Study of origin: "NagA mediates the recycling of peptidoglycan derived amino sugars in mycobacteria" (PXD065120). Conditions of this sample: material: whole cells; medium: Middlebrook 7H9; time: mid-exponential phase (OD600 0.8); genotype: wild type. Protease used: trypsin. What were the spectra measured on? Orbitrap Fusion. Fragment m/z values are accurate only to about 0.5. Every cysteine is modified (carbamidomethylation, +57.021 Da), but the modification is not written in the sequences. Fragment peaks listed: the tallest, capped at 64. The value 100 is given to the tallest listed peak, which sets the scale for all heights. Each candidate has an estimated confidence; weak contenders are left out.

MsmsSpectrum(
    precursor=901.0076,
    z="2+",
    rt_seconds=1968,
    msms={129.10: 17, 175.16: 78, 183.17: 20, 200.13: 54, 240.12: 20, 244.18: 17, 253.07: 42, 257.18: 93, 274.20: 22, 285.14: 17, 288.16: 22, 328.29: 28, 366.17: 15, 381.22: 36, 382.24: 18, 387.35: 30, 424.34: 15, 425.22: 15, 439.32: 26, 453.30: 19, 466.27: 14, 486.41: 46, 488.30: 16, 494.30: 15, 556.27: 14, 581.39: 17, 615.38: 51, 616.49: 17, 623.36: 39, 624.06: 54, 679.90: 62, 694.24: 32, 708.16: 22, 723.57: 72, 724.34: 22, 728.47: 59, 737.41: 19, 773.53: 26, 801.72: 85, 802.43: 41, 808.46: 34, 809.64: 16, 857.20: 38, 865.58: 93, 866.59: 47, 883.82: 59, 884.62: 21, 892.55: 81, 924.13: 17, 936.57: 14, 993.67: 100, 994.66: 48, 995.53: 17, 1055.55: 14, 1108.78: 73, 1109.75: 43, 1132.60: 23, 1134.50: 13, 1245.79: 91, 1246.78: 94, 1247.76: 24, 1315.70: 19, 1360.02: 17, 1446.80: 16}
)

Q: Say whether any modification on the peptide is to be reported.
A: The answer is no.

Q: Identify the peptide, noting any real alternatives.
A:
1) AQGVSIHDKHIEVIVR, 0.99

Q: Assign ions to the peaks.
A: 175.16 [y1]; 274.20 [y2]; 387.35 [y3]; 486.41 [y4]; 615.38 [y5]; 728.47 [y6]; 865.58 [y7]; 993.67 [y8]; 1108.78 [y9]; 1245.79 [y10]; 623.36 [y10^2+]; 679.90 [y11^2+]; 723.57 [y12^2+]; 801.72 [y14^2+]; 200.13 [b2]; 257.18 [b3]; 556.27 [b6]; 808.46 [b8]; 936.57 [b9]; 1315.70 [b12]; 708.16 [b13^2+]; 183.17 [b2-NH3]; 240.12 [b3-NH3]; 1055.55 [b10-H2O]; 328.29 [a4]; 616.49 [y5 isotope]; 809.64 [b8 isotope]; 866.59 [y7 isotope]; 994.66 [y8 isotope]; 1109.75 [y9 isotope]